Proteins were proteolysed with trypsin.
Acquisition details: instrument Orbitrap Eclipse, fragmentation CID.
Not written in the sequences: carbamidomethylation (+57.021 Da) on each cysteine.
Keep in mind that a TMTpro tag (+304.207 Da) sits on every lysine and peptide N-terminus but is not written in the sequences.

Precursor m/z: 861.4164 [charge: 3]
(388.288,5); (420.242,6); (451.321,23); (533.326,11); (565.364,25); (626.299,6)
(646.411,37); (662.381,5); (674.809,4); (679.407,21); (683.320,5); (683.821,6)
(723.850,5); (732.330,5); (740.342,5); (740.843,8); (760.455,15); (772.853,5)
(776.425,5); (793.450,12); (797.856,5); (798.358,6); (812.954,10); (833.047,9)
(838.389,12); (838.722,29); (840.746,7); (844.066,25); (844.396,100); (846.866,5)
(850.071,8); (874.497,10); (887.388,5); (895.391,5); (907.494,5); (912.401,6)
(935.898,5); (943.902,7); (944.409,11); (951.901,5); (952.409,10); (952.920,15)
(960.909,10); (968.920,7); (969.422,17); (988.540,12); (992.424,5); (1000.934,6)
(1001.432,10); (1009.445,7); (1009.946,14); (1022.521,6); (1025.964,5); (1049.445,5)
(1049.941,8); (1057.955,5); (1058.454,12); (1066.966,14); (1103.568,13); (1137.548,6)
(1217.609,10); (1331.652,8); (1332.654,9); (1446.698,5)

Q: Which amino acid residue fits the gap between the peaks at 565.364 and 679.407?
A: Subtraction gives 114.043, which matches the residue mass of asparagine (N) (114.043).

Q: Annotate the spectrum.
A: {"y1 +K": 451.321, "y2 +N": 565.364, "y3 +N": 679.407, "y4 +N": 793.450, "y5 +N": 907.494, "y6 +D": 1022.521, "y7 +D": 1137.548, "y8(2+) +N": 626.299, "y9(2+) +N": 683.320, "y10(2+) +N": 740.342, "y11(2+) +D": 797.856, "y14(2+) +NNN": 968.920, "b1 +D": 420.242, "b2 +I": 533.326, "b3 +I": 646.411, "b4 +N": 760.455, "b5 +N": 874.497, "b6 +N": 988.540, "b7 +D": 1103.568, "b8 +N": 1217.609, "b9 +N": 1331.652, "y3-NH3": 662.381, "y4-NH3": 776.425, "y9-NH3(2+)": 674.809, "y9(2+)+i": 683.821, "y10(2+)+i": 740.843, "y11(2+)+i": 798.358, "b9+i": 1332.654}

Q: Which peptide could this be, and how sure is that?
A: DIINNNDNNNDDNNNNK
Conf.: 99%
Other candidates: none found

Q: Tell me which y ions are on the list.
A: y1, y2, y3, y4, y5, y6, y7, y8, y9, y10, y11 and y14.

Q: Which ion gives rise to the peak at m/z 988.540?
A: m/z 988.540 is b6: the first 6 residues (DIINNN), charge 1+.